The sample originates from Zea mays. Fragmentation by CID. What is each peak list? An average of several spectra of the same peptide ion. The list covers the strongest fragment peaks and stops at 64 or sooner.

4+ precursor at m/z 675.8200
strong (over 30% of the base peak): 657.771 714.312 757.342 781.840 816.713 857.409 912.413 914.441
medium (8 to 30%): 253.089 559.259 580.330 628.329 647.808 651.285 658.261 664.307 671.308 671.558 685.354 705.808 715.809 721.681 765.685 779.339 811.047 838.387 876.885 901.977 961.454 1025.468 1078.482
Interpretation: DHPGMIQVFLGHSGGHDTEGNELPR, 90%
Formula: C115H174N36O38S | Calculated monoisotopic mass: 2699.2510 Da | Intensity explained: 50% | Bonds covered: 8 of 24
Annotation: y5 at 628.33; y6 at 685.35; y15 2+ at 781.84; y16 2+ at 838.39; y16 3+ at 559.26; y18 2+ at 961.45; y20 3+ at 721.68; y23 3+ at 816.71; b2 at 253.09; b6 at 651.29; b7 at 779.34; b9 at 1025.47; precursor-H2O 4+ at 671.31; precursor-NH3 4+ at 671.56